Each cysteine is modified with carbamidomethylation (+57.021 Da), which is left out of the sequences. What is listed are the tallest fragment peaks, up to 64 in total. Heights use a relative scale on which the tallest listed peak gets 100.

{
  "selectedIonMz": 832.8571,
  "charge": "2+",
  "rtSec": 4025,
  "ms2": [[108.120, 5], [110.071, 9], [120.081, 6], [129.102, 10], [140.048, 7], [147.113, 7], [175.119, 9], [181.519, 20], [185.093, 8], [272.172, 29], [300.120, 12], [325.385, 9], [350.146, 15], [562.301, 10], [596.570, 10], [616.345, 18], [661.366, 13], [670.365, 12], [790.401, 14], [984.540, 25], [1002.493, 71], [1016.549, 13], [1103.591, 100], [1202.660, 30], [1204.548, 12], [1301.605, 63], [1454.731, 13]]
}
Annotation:
  120.081 imm F
  175.119 y1+
  272.172 y2+
  300.120 b3-CH4SO+
  661.366 y5+
  790.401 y6+
  1002.493 y8+
  1204.548 y10+
  1301.605 y11+
Call: DTM[Oxidation]PSDPDEFLEPR 99%
Modifications: oxidation on M3 | Elemental formula: C70H105N17O28S | Error: -2.4 ppm | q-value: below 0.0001 | Protein match: Proteasome/cyclosome repeat-containing protein (TGME49_263060, S8F830) | Residues: 1117-1130 | Taxon: Toxoplasma gondii | Order not shown by the fragments: D1-M3, S5-D6, P7-D8, F10-E12
Probable second peptide in the scan: LPDHVSGMVLPSVSAR, 2+, precursor 832.94. Ions: b5+ 562.301, y6+ 616.345, y11+ 1103.591, y12+ 1202.660

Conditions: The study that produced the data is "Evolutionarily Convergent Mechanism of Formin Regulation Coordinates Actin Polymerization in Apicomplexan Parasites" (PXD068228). The sample was obtained from Toxoplasma gondii ME49. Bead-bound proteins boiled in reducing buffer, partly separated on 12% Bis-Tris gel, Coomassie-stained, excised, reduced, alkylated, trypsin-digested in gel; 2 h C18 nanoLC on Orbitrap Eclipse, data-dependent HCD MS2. The sample: strain: ME49; extract: in-gel tryptic digest. Protein digestion was performed with trypsin. These spectra were measured on Orbitrap Eclipse.